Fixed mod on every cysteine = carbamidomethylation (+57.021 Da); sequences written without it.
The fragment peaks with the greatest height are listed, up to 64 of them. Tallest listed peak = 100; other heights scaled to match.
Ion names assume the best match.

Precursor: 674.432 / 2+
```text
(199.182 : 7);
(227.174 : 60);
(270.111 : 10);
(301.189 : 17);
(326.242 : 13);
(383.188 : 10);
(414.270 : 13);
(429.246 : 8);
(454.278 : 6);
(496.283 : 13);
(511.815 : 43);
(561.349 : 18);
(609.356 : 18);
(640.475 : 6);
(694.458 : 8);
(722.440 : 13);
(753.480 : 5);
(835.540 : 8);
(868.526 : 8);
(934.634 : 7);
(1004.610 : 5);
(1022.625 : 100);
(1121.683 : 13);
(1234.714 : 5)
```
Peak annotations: 301.189 = y3 +PGK, 414.270 = y4 +L, 1022.625 = y10, 511.815 = y10^2, 1121.683 = y11 +V, 561.349 = y11^2, 227.174 = b2 +LL, 326.242 = b3 +V, 454.278 = y9-H2O^2, 1004.610 = y10-H2O, 199.182 = a2, 609.356 = internal PGDILI
Call: LLVPGDILILPGK
Estimated confidence: probable
Modified residues: none
Formula: C65H114N14O16
Intensity explained: 76%
Backbone bonds with an ion: 4 of 12
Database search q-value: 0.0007
Neutral mass: 1346.849 Da
Residues the ladder does not order: P4-I9, P11-K13

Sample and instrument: The origin of the sample is Mus musculus. Sample details: time: adult. The protein sample was treated with trypsin for digestion. Recorded on TripleTOF 5600.